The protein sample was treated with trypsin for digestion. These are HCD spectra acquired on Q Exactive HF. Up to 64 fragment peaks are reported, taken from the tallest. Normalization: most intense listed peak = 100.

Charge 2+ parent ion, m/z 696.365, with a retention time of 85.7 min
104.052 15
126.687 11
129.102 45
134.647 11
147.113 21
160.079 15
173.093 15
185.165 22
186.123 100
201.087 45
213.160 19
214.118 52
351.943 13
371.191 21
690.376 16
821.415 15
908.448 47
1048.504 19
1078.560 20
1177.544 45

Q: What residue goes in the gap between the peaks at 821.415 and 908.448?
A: A residue mass of 87.032, that of serine (S), matches the observed gap of 87.033.

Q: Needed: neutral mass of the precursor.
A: Result 1390.715 Da; calc: (m/z − 1.00728) × 2.

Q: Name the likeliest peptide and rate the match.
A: AEIGISMGSGTAVAK (prob. 99%)

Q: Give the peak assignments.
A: {"104.052": "imm(M)", "129.102": "y1-H2O", "147.113": "y1", "173.093": "a2", "201.087": "b2", "371.191": "b4", "690.376": "y8", "821.415": "y9", "908.448": "y10", "1078.560": "y12"}

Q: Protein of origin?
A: Calcium-transporting ATPase (sca-1, G5EEK8), residues 715 to 729.

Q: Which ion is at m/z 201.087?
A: m/z 201.087, ion b2, the first 2 residues (AE), charge 1+.

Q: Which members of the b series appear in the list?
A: b2 and b4.